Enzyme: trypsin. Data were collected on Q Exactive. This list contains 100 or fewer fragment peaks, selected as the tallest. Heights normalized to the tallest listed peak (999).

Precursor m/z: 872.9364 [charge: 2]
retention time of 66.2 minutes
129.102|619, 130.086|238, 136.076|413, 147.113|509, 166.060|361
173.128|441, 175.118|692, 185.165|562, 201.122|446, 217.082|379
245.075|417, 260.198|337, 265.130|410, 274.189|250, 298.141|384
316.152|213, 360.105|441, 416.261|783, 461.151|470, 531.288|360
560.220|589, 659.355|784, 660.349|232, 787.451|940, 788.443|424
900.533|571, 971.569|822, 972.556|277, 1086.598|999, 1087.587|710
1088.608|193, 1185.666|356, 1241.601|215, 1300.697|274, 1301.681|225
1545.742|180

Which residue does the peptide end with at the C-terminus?
Arginine, i.e. R.

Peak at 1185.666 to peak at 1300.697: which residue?
The gap equals 115.031 and corresponds to aspartate (D), which has a residue mass of 115.027.

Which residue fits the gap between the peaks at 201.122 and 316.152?
Difference 115.030, in line with aspartate (D) (residue mass 115.027).

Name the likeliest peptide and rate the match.
- VTDEDVDALKQDLQR, near certain, 99%

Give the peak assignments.
| m/z | ion |
|---|---|
| 1086.598 | y9+ |
| 787.451 | y6+ |
| 971.569 | y8+ |
| 659.355 | y5+ |
| 416.261 | y3+ |
| 175.118 | y1+ |
| 560.220 | b5+ |
| 900.533 | y7+ |
| 461.151 | internal TDED |
| 201.122 | b2+ |
| 173.128 | a2+ |
| 360.105 | internal DED |
| 298.141 | b3-H2O+ |
| 217.082 | internal TD |
| 531.288 | y4+ |
| 1185.666 | y10+ |
| 1300.697 | y11+ |
| 316.152 | b3+ |

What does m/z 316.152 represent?
The ion b3+ accounts for m/z 316.152: the first 3 residues (VTD), charge 1+.